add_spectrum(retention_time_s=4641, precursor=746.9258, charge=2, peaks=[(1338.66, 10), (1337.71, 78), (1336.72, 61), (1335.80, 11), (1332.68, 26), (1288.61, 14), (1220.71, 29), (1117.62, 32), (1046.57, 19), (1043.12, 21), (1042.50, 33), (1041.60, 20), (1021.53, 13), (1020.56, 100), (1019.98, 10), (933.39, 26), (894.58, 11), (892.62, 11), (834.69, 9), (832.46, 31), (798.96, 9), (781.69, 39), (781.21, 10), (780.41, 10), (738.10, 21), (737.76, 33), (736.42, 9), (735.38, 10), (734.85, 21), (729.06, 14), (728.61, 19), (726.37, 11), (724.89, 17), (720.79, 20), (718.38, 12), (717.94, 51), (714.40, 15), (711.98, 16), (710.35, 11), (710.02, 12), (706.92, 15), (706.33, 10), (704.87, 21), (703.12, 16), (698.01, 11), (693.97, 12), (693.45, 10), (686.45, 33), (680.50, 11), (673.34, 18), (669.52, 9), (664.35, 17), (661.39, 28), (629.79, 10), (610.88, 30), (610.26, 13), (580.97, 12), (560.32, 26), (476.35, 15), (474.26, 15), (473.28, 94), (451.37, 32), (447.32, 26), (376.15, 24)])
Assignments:
473.28	y5
735.38	y7 +FD
832.46	y8 +P
933.39	y9 +T
1046.57	y10 +L
1117.62	y11 +A
376.15	b1 +(tmtpro)-A
447.32	b2 +A
560.32	b3 +L
661.39	b4 +T
1020.56	b7 +PFD
718.38	y7-NH3
737.76	parent-H2O 2+
474.26	y5 13C
1021.53	b7 13C
Peptide candidates:
1) (tmtpro)-AALTPFDAGLGR: 99%
Formula: C61[13C]7H110N16[15N]2O19
Protein match: Aminomethyltransferase (gcvT, A0A291QGS8)
Protein's organism: Streptomyces formicae
Precursor neutral mass: 1491.837 Da

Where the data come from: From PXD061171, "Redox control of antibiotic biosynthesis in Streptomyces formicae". Sample organism: Streptomyces formicae. Sample conditions: material: whole-cell biomass; medium: SFM agar; time: 5 days growth. Proteolysis: trypsin. Fragmentation was carried out by CID, with Orbitrap Eclipse as the instrument. The fragment scans are low resolution (about ±0.5 m/z).